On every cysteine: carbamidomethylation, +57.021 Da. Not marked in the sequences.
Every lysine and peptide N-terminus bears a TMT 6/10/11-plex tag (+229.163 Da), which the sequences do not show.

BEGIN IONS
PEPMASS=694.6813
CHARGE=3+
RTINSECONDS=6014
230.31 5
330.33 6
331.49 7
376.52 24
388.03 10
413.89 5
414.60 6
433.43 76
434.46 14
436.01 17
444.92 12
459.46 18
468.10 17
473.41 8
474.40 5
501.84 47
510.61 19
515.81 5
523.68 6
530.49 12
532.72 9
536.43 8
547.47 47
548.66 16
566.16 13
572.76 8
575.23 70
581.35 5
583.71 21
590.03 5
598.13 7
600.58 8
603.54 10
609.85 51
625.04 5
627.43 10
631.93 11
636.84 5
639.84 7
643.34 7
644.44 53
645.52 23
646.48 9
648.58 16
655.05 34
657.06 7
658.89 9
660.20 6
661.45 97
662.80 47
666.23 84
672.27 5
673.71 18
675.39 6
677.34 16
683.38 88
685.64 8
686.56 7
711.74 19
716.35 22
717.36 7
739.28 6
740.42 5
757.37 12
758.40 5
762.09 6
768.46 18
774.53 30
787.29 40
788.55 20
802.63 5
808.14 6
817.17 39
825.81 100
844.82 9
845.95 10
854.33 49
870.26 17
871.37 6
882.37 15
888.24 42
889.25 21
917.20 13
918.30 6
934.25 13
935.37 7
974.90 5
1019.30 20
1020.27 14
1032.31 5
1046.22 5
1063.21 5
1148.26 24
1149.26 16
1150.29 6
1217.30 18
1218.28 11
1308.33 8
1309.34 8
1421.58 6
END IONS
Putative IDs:
  EDEIATMECINNGK (firm, 99%)
PTMs: only the fixed ones; Elemental formula: C80[13C]8H146N20[15N]2O31S2; Intensity explained: 44%; Backbone bonds with an ion: 9 of 13; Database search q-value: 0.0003; Protein match: 4-trimethylaminobutyraldehyde dehydrogenase (ALDH9A1, P49189); Location: 88-101; Precursor neutral mass: 2081.022 Da
Fragment ions: y_1 376.52 | y_5++ 388.03 | y_2 433.43 | y_2 M+1 434.46 | b_6++ 444.92 | b_7++ 510.61 | y_7++ 532.72 | y_3 547.47 | y_3 M+1 548.66 | a_3 or b_8++ 575.23 | y_8++ 598.13 | y_4-H2O 643.34 | y_9++ 648.58 | b_9++ 655.05 | y_4 661.45 | b_10++ 711.74 | b_4 716.35 | b_4 M+1 717.36 | y_5-NH3 757.37 | y_5-NH3 M+1 758.40 | b_11++ 768.46 | y_5 774.53 | b_5 787.29 | b_12++ 825.81 | b_13++ 854.33 | b_6 888.24 | b_6 M+1 889.25 | b_10 1421.58

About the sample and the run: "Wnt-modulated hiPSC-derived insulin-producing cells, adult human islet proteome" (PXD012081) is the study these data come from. The sample was taken from Homo sapiens. Recorded for this sample: run type: fraction series; material: hiPSC-derived pancreatic endocrine cells and adult pancreatic islets (mixed in TMT pool); extract: basic pH reversed-phase peptide fraction. The peptides result from digestion with trypsin. The fragmentation method was CID, and the measurements were made on Orbitrap Fusion. Fragment masses are of low resolution, good to about 0.5 m/z.